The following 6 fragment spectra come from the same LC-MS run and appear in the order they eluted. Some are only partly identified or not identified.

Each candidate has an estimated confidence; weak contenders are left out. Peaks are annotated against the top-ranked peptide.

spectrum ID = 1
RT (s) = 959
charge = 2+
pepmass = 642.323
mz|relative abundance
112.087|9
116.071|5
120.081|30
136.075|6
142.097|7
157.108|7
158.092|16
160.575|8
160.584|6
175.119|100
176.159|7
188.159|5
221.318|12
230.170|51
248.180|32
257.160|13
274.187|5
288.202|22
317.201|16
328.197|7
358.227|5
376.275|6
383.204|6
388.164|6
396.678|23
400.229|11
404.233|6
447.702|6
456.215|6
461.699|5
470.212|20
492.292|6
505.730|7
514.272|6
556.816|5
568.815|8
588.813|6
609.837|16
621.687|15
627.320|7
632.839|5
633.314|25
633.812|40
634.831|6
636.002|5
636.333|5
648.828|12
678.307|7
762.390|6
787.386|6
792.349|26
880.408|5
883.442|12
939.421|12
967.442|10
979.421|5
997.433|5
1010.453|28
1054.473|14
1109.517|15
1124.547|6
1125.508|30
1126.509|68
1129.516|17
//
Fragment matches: y1 +R = 175.12, y2 +V = 274.19, y4 +FA = 492.29, y7 +C(+57.02)NN = 880.41, y8 +S = 967.44, b1 +(+229.16)-S = 317.20, b2 +S = 404.23, b4 +C(+57.02)N = 678.31, b5 +N = 792.35, b6 +F = 939.42, b7 +A = 1010.45, b8 +V = 1109.52, y1-18 = 157.11, y1-17 = 158.09, y2-17 = 257.16, y3-17 = 328.20, p-18^2+ = 633.31, p-17^2+ = 633.81, Imm-R-17 = 112.09, Imm-F = 120.08, intact tag = 230.17
Putative peptide: (+229.16)-SSC(+57.02)NNFAVR (0.99)
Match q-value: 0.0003

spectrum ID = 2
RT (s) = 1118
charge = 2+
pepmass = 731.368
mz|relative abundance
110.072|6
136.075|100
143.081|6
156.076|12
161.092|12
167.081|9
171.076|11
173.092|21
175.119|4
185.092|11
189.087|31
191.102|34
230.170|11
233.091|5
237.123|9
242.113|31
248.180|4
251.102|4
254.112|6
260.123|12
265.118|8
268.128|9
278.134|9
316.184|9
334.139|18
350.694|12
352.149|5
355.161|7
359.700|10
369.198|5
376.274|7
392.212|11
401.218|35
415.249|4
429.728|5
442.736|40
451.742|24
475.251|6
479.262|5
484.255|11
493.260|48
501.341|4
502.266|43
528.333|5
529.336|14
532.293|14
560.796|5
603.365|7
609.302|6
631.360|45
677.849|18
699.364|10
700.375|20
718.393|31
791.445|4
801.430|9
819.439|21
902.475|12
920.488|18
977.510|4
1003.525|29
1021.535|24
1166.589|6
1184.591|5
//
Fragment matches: y2 +TA = 191.10, y3 +S = 278.13, b4 = 532.29, b5 +V = 631.36, b6 +S = 718.39, b7 +T = 819.44, b8 +T = 920.49, b9 +T = 1021.54, b10 +Y = 1184.59, y2-18 = 173.09, y3-18 = 260.12, b6-18 = 700.38, b7-18 = 801.43, b8-18 = 902.48, b9-18 = 1003.53, b10-18 = 1166.59, a5 = 603.37, a7 = 791.45, int ST-28 = 161.09, int ST-18 = 171.08, int ST = 189.09, int YS-18 = 233.09, int TY-28 = 237.12, int YS = 251.10, int TY = 265.12, int TYS-18 = 334.14, int TYS = 352.15, Imm-Y = 136.08, intact tag = 230.17
Putative peptide: (+229.16)-GSTGVSTTTYSTA (0.99)
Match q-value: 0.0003

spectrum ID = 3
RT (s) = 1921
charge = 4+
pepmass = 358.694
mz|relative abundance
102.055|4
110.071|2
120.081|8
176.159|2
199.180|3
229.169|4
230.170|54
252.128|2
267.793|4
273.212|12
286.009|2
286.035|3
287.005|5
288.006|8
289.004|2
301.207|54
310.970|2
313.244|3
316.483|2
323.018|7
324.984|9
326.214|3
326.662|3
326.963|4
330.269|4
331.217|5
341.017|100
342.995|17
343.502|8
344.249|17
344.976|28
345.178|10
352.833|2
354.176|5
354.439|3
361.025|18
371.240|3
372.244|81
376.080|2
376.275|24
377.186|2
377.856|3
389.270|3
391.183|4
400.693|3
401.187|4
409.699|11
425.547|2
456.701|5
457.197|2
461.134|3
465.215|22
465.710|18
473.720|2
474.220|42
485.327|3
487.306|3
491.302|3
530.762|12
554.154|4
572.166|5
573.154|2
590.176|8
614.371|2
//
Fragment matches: y1 +K(+229.16) = 376.28, y4^2+ +E(+37.95)FQ = 409.70, y5^2+ +E = 474.22, y6^2+ +I = 530.76, b1 +(+229.16)-A = 301.21, b2 +A = 372.24, b3 +I = 485.33, b4 +E = 614.37, y2-17 = 487.31, y4-18^2+ = 400.69, y4-17^2+ = 401.19, y5-18^2+ = 465.22, y5-17^2+ = 465.71, a1 = 273.21, a2 = 344.25, p-17^4+ = 354.44, int EE(+37.95)FQ = 572.17, Imm-E = 102.06, Imm-F = 120.08, intact tag = 230.17
Putative peptide: (+229.16)-AAIEEFQK(+229.16) with a calcium ion in place of two protons (+37.947 Da); the site is not settled (0.90)

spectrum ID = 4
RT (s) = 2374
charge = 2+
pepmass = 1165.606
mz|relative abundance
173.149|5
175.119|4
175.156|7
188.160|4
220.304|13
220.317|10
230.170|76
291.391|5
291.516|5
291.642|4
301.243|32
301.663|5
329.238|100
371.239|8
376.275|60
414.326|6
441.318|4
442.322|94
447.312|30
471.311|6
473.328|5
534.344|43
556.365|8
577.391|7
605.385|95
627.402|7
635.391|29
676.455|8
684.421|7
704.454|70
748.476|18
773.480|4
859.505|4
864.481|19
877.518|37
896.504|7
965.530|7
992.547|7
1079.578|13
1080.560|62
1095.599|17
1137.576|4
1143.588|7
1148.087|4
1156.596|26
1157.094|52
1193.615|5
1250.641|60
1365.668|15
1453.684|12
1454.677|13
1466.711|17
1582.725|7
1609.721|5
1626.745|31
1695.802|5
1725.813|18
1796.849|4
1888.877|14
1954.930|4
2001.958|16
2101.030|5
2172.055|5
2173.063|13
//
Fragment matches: y1 +K(+229.16) = 376.28, y2 +A = 447.31, y3 +S = 534.34, y4 +T = 635.39, y5 +L = 748.48, y6 +E = 877.52, y7 +D = 992.55, y8 +S = 1079.58, y9 +N = 1193.62, y10 +G = 1250.64, y11 +N(+0.98) = 1365.67, y12 +T = 1466.71, y13 +C(+57.02) = 1626.75, y14 +V = 1725.81, y15 +Y = 1888.88, y16 +L = 2001.96, b1 +(+229.16)-V = 329.24, b2 +L = 442.32, b3 +Y = 605.39, b4 +V = 704.45, b5 +C(+57.02) = 864.48, b6 +T = 965.53, b7 +N(+0.98) = 1080.56, b8 +G = 1137.58, b11 +NSD = 1453.68, b12 +E = 1582.73, b13 +L = 1695.80, b14 +T = 1796.85, b16 +SA = 1954.93, y6-18 = 859.51, y13-17 = 1609.72, a1 = 301.24, a2 = 414.33, a3 = 577.39, a4 = 676.46, p-18^2+ = 1156.60, p-17^2+ = 1157.09, intact tag = 230.17, b11 isotope = 1454.68
Putative peptide: (+229.16)-VLYVC(+57.02)TN(+0.98)GNSDELTSAK(+229.16) (0.99)
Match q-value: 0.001

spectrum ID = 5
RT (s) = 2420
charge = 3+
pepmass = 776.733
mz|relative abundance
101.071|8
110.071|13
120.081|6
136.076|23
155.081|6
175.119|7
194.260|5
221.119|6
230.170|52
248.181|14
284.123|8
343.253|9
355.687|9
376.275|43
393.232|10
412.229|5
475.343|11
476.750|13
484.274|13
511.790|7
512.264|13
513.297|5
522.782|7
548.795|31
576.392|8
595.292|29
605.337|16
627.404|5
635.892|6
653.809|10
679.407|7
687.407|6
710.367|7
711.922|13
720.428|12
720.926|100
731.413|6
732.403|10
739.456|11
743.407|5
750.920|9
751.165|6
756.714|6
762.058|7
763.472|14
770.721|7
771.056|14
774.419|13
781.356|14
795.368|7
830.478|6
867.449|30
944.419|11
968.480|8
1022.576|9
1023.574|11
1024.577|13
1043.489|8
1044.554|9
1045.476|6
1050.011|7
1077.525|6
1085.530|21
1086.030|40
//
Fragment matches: y1 +K(+229.16) = 376.28, y2 +V = 475.34, y3 +T = 576.39, y4 +Y = 739.46, y7 +PGE(+21.98) = 1044.55, y7^2+ = 522.78, y11^2+ = 774.42, y13^2+ +GE = 867.45, y15^2+ +SD = 968.48, b1 +(+229.16)-Y = 393.23, b3 +SD = 595.29, b5 +GE = 781.36, b6 +Y = 944.42, b7 +V = 1043.49, p-18^3+ = 770.72, p-17^3+ = 771.06, Imm-Q = 101.07, Imm-Y = 136.08, intact tag = 230.17
Putative peptide: (+229.16)-YSDGEYVLQPGEYTVK(+229.16) with a sodium ion in place of a proton (+21.982 Da); the site is not settled (0.90)

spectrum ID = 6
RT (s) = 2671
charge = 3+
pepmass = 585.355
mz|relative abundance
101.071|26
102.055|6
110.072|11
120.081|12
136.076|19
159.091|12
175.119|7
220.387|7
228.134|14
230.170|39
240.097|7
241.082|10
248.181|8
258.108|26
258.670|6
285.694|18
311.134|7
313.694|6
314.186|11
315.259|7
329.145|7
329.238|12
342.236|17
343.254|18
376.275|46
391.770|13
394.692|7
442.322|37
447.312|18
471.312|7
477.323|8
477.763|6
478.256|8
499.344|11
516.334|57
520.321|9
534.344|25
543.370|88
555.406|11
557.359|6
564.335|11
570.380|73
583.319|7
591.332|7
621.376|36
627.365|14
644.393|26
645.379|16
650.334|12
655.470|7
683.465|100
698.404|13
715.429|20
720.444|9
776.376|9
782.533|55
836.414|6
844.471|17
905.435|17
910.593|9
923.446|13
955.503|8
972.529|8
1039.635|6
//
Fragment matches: no ion series assigned
Putative peptide: none found

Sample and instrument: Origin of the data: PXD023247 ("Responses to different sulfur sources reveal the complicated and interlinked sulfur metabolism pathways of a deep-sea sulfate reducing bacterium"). Biological source: Oceanidesulfovibrio marinus. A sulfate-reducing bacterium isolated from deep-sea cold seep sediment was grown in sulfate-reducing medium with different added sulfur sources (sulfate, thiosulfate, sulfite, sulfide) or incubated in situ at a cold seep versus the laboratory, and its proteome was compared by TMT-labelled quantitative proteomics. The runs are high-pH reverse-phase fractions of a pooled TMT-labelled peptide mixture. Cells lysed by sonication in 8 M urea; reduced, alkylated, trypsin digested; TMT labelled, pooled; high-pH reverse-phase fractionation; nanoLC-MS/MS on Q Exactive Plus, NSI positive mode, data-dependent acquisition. Sample conditions: run type: fraction series; strain: CS1; material: cells. The sample was digested using trypsin. Fragmentation was carried out by HCD, with Q Exactive Plus as the instrument.